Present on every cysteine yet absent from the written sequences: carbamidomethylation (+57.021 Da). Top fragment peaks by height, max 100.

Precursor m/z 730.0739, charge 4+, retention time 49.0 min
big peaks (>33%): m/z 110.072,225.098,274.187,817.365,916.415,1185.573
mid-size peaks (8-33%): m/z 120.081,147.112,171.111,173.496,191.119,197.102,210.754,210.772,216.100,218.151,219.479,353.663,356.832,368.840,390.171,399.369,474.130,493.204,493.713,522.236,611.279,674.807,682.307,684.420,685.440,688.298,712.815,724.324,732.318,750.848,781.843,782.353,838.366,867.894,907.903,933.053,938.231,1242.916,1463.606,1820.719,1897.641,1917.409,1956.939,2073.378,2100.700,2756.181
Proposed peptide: HSPAETTNM[Oxidation]TPTAVDGNTHQEEGFMAK
Probability: 0.99
Modified residues: oxidation on M9; Chemical formula: C120H185N35O46S2; Mass error: +0.4 ppm; Intensity explained: 54%; Bonds covered: 13 of 26; Precursor neutral mass: 2916.266 Da
Annotation:
| m/z | ion |
|---|---|
| 110.072 | immonium H |
| 120.081 | immonium F |
| 147.112 | y1 |
| 171.111 | int(AV) |
| 197.102 | a2 |
| 218.151 | y2 |
| 225.098 | b2 |
| 353.663 | b7-H2O++ |
| 493.204 | b9++ |
| 522.236 | b5 |
| 611.279 | y17+++ |
| 674.807 | y12++ |
| 724.324 | b7 |
| 732.318 | y13++ |
| 781.843 | y14++ |
| 817.365 | y15++ |
| 838.366 | b8 |
| 867.894 | y16++ |
| 907.903 | y17-NH3++ |
| 916.415 | y17++ |
| 1463.606 | y13 |

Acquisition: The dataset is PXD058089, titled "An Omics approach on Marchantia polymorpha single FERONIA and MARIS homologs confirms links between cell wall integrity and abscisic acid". Origin (species): Marchantia polymorpha. Experimental condition: run type: fraction series; material: thallus with rhizoids; pooled conditions: Tak-1, Tak-2, Mpfer-1, Mpmri-1; extract: strong cation exchange fractionation; fraction: SCX fraction 8. Digestion: trypsin. The instrument was Q Exactive Plus, and the fragmentation method was HCD.